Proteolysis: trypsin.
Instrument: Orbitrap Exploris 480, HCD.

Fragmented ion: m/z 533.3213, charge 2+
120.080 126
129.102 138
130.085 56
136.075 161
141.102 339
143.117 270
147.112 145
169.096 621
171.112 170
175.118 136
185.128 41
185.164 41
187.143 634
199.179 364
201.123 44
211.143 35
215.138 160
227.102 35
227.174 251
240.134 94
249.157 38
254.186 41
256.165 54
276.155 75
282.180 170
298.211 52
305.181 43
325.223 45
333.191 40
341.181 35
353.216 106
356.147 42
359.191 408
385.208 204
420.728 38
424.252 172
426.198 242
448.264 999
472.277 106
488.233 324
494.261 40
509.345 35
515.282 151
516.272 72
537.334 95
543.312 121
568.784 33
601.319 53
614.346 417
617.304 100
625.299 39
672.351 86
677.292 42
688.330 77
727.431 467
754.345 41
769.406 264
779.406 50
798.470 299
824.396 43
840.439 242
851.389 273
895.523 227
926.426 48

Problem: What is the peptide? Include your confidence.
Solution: VAPAIAALPDK
Confidence: 99%

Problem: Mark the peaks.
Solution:
y1-H2O	129.102
y1-NH3	130.085
a2	143.117
y1	147.112
b2	171.112
internal APA	240.134
internal AIA	256.165
internal PAI	282.180
y3-H2O	341.181
internal APAI	353.216
y3	359.191
internal PAIAA	424.252
y9^2	448.264
y4	472.277
internal PAIAAL	537.334
y5	543.312
y6	614.346
y7	727.431
y8	798.470
y9	895.523

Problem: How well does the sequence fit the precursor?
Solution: Theory gives m/z 533.3188; the error is then +4.7 ppm.

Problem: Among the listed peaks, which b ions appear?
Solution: b2.